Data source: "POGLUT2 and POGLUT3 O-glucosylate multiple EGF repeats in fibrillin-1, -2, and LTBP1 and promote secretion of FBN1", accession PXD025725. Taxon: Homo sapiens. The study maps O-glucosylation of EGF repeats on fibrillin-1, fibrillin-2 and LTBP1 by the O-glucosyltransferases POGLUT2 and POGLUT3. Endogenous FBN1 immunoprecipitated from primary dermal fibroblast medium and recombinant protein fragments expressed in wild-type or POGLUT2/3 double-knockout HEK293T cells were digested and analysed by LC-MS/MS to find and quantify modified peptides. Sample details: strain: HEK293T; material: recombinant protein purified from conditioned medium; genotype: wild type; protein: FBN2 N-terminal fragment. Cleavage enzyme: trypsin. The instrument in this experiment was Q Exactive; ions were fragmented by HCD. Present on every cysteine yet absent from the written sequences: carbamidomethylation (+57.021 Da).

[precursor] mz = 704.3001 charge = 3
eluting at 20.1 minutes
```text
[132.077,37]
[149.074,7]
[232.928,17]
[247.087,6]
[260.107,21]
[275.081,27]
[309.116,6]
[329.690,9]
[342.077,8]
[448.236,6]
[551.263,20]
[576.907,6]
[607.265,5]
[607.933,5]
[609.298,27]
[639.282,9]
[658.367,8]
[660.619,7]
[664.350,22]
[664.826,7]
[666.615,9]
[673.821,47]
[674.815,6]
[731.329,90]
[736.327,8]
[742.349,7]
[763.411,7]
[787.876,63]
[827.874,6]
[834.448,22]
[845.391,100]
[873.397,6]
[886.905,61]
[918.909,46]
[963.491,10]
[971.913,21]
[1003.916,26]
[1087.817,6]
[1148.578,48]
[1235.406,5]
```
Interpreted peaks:
- y3, 448.236
- y5, 658.367
- y5++, 329.690
- y9++, 609.298
- y10++, 673.821
- y11++, 731.329
- y12++, 787.876
- y13++, 845.391
- y14++, 918.909
- b2, 275.081
- y14-CH4SO++, 886.905
- a2, 247.087
Hits:
#1 NCM(ox)DIDECERNPLLCR (confidence 0.40)